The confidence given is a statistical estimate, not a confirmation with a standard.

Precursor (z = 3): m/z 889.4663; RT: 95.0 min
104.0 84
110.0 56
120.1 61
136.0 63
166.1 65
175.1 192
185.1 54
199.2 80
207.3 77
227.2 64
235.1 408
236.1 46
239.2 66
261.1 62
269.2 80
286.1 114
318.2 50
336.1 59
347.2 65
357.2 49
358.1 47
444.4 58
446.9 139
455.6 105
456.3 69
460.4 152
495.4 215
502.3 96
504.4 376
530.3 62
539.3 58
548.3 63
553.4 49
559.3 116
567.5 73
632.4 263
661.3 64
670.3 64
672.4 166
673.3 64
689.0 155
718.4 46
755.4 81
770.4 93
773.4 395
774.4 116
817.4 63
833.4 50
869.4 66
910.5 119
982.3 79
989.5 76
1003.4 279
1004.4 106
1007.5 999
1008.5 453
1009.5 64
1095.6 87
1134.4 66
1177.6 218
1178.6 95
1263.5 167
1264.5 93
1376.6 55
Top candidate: ERPGVMFADMELIGIPHTIVIGDR
Reliability: 50%
Other candidates: ERPGVMFADMELIGIPHTIVLGDR, 50%
Neutral mass: 2665.377 Da
Fragment matches (top candidate):
104.0 84 imm M
110.0 56 imm H
120.1 61 imm F
136.0 63 ?
166.1 65 ?
175.1 192 y1
185.1 54 ?
199.2 80 ?
207.3 77 ?
227.2 64 ?
235.1 408 ?
236.1 46 ?
239.2 66 ?
261.1 62 ?
269.2 80 b2-NH3
286.1 114 b2
318.2 50 ?
336.1 59 ?
347.2 65 y3
357.2 49 ?
358.1 47 ?
444.4 58 ?
446.9 139 ?
455.6 105 y8^2
456.3 69 ?
460.4 152 y4
495.4 215 ?
502.3 96 b9^2
504.4 376 y9^2
530.3 62 ?
539.3 58 b5
548.3 63 ?
553.4 49 ?
559.3 116 y5
567.5 73 ?
632.4 263 b11^2
661.3 64 ?
670.3 64 b6
672.4 166 y6
673.3 64 y6 iso1
689.0 155 b12^2
718.4 46 ?
755.4 81 y7-H2O
770.4 93 ?
773.4 395 y7
774.4 116 y7 iso1
817.4 63 b7
833.4 50 ?
869.4 66 ?
910.5 119 y8
982.3 79 ?
989.5 76 ?
1003.4 279 b9
1004.4 106 b9 iso1
1007.5 999 y9
1008.5 453 y9 iso1
1009.5 64 ?
1095.6 87 ?
1134.4 66 ?
1177.6 218 y11
1178.6 95 y11 iso1
1263.5 167 b11
1264.5 93 b11 iso1
1376.6 55 b12

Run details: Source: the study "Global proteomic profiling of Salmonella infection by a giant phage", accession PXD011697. Taxonomy: Salmonella phage SPN3US. Conditions of this sample: material: cells; medium: M9CA medium with glucose. Protease for the digest: trypsin. The experiment used Orbitrap Fusion Lumos as its mass spectrometer. Low-resolution MS/MS; allow 0.5 m/z on fragment masses.